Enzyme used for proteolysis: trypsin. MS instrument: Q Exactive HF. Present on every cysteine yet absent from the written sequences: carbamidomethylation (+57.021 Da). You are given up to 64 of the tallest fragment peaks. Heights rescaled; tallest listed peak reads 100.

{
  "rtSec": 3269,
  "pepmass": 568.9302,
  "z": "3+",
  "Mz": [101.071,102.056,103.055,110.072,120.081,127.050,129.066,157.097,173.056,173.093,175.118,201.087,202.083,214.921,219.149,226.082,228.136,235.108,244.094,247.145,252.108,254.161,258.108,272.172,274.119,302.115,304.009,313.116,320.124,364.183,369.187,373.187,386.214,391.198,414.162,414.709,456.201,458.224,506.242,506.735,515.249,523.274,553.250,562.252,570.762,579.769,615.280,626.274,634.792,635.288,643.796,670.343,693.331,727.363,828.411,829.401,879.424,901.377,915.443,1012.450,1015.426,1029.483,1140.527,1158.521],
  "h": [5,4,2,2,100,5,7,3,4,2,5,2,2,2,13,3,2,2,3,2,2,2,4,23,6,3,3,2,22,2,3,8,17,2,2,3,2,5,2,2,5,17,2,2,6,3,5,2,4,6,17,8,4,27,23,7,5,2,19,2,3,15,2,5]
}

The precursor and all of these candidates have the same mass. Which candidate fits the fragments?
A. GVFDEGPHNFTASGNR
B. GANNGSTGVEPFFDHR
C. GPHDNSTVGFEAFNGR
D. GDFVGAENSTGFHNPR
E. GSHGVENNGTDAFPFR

(D)
Looking at matched b and y ions, we get 3 for A, 2 for B, 4 for C, 20 for D and 1 for E.

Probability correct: 99%
Peak assignments:
y1 +R 175.12
y2 +P 272.17
y3 +N 386.21
y4 +H 523.27
y5 +F 670.34
y6 +G 727.36
y6++ 364.18
y7 +T 828.41
y7++ 414.71
y8 +S 915.44
y8++ 458.22
y9 +N 1029.48
y9++ 515.25
y10 +E 1158.52
y10++ 579.77
y11++ +A 615.28
y12++ +G 643.80
y13++ +V 693.33
b2 +GD 173.06
b3 +F 320.12
y2-H2O 254.16
y3-NH3 369.19
y4-NH3 506.24
y9-NH3 1012.45
y9-NH3++ 506.74
y10-H2O 1140.53
y10-H2O++ 570.76
y12-H2O++ 634.79
y12-NH3++ 635.29
b3-H2O 302.12
int(GA-CO) 101.07
int(GA) 129.07
int(VG) 157.10
int(AE-CO) 173.09
int(AE) 201.09
int(NS) 202.08
int(FV-CO) 219.15
int(EN-H2O) 226.08
int(VGA) 228.14
int(EN) 244.09
int(FV) 247.15
int(HN) 252.11
int(GAE) 258.11
int(GFHN) 456.20
imm E 102.06
imm H 110.07
imm F 120.08